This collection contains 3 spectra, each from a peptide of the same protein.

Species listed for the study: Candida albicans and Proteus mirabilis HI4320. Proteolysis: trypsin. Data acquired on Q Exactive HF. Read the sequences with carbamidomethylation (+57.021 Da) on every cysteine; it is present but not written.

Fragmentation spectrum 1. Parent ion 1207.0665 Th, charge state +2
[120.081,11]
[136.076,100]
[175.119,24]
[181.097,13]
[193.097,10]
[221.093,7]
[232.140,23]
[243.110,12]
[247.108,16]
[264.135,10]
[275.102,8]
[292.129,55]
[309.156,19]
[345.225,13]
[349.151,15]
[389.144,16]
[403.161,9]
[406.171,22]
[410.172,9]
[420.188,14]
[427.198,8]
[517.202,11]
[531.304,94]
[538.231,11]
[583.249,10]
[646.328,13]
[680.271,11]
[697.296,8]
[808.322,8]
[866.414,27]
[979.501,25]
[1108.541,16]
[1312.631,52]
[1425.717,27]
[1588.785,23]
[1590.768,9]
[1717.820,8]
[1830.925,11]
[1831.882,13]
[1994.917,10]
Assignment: AGYQYNQYLGFELGYDWLGR [99%]
Explained peaks:
[120.081,11] [F immonium]
[136.076,100] [Y immonium]
[175.119,24] [y1]
[181.097,13] [?]
[193.097,10] [int GY-CO]
[221.093,7] [int GY]
[232.140,23] [y2]
[243.110,12] [int NQ]
[247.108,16] [?]
[264.135,10] [a3]
[275.102,8] [?]
[292.129,55] [b3]
[309.156,19] [?]
[345.225,13] [y3]
[349.151,15] [int GYQ]
[389.144,16] [?]
[403.161,9] [b4-NH3]
[406.171,22] [int QYN]
[410.172,9] [?]
[420.188,14] [b4]
[427.198,8] [?]
[517.202,11] [?]
[531.304,94] [y4]
[538.231,11] [?]
[583.249,10] [b5]
[646.328,13] [y5]
[680.271,11] [b6-NH3]
[697.296,8] [b6]
[808.322,8] [b7-NH3]
[866.414,27] [y7]
[979.501,25] [y8]
[1108.541,16] [y9]
[1312.631,52] [y11]
[1425.717,27] [y12]
[1588.785,23] [y13]
[1590.768,9] [?]
[1717.820,8] [?]
[1830.925,11] [?]
[1831.882,13] [?]
[1994.917,10] [?]

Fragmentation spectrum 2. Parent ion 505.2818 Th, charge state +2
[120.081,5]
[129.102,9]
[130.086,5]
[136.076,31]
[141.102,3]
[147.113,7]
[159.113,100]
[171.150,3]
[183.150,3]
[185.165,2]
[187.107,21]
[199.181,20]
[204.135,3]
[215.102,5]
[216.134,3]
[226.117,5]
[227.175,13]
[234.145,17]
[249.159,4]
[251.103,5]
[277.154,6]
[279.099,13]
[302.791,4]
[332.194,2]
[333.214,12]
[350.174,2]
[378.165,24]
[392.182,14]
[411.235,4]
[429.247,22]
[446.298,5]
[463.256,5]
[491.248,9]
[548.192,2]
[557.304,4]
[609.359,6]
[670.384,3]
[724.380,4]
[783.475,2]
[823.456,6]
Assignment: SVVDYLVSK [99%]
Explained peaks:
[120.081,5] [?]
[129.102,9] [y1-H2O]
[130.086,5] [y1-NH3]
[136.076,31] [Y immonium]
[141.102,3] [?]
[147.113,7] [y1]
[159.113,100] [a2]
[171.150,3] [?]
[183.150,3] [?]
[185.165,2] [?]
[187.107,21] [b2]
[199.181,20] [?]
[204.135,3] [?]
[215.102,5] [int VD]
[216.134,3] [y2-H2O]
[226.117,5] [?]
[227.175,13] [?]
[234.145,17] [y2]
[249.159,4] [int YL-CO]
[251.103,5] [int DY-CO]
[277.154,6] [int YL]
[279.099,13] [int DY]
[302.791,4] [?]
[332.194,2] [?]
[333.214,12] [y3]
[350.174,2] [?]
[378.165,24] [int VDY]
[392.182,14] [int DYL]
[411.235,4] [?]
[429.247,22] [?]
[446.298,5] [y4]
[463.256,5] [int YLVS]
[491.248,9] [int VDYL]
[548.192,2] [?]
[557.304,4] [?]
[609.359,6] [y5]
[670.384,3] [?]
[724.380,4] [y6]
[783.475,2] [?]
[823.456,6] [y7]

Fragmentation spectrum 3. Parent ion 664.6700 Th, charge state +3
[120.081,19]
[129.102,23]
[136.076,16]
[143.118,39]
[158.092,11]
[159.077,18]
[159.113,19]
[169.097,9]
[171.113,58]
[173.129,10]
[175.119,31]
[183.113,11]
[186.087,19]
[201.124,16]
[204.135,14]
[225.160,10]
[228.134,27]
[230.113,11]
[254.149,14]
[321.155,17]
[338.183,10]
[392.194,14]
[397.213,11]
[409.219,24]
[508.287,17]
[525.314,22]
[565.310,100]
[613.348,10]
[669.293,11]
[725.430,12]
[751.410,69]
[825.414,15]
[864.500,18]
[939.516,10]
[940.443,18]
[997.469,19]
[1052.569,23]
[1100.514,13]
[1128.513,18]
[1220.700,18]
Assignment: GTLNARPDN[Deamidated]GMLSVGVAYR [98%]
Explained peaks:
[120.081,19] [?]
[129.102,23] [?]
[136.076,16] [Y immonium]
[143.118,39] [int VA-CO]
[158.092,11] [y1-NH3]
[159.077,18] [b2]
[159.113,19] [?]
[169.097,9] [?]
[171.113,58] [int VA]
[173.129,10] [int LS-CO]
[175.119,31] [y1]
[183.113,11] [int LS-H2O]
[186.087,19] [int NA]
[201.124,16] [int LS]
[204.135,14] [?]
[225.160,10] [?]
[228.134,27] [int LN]
[230.113,11] [?]
[254.149,14] [b3-H2O]
[321.155,17] [y2-NH3]
[338.183,10] [y2]
[392.194,14] [y3-NH3]
[397.213,11] [?]
[409.219,24] [y3]
[508.287,17] [y4]
[525.314,22] [?]
[565.310,100] [y5]
[613.348,10] [b6]
[669.293,11] [?]
[725.430,12] [?]
[751.410,69] [y7]
[825.414,15] [b8]
[864.500,18] [y8]
[939.516,10] [?]
[940.443,18] [b9]
[997.469,19] [b10]
[1052.569,23] [y10]
[1100.514,13] [a11]
[1128.513,18] [b11]
[1220.700,18] [?]

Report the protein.
Outer membrane protein A (ompA, B4EVD6, Proteus mirabilis).

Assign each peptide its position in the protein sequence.
AGYQYNQYLGFELGYDWLGR (67-86), GTLNARPDNGMLSVGVAYR (186-204), SVVDYLVSK (296-304).

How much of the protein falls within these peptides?
13% of the sequence (48 out of 362 residues).